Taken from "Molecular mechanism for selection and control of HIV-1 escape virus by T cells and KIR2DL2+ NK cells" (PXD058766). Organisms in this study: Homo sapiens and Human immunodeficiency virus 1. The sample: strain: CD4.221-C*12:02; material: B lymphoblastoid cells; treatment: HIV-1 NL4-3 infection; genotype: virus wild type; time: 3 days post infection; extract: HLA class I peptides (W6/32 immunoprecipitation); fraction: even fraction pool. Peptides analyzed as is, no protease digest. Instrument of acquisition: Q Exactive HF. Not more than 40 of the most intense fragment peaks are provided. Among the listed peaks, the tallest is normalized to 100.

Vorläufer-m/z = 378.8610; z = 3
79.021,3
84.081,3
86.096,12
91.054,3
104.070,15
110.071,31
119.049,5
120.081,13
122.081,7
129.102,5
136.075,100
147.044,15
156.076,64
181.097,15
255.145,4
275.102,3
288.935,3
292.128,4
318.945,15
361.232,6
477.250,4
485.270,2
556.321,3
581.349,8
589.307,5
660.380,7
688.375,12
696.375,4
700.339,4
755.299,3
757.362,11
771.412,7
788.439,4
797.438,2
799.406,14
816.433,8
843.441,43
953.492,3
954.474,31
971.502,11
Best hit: YQFDRVAVH
Estimated confidence: 99%
Intensity explained: 63% | Cleavages seen: 6 of 8 | Protein's organism: Homo sapiens
Fragment matches: y1 at 156.076; y2 at 255.145; y5 at 581.349; y6 at 696.375; y7 at 843.441; y8 at 971.502; b2 at 292.128; y8-H2O at 953.492; y8-NH3 at 954.474; y8-H2O++ at 477.250; b2-NH3 at 275.102; H immonium at 110.071; F immonium at 120.081; Y immonium at 136.075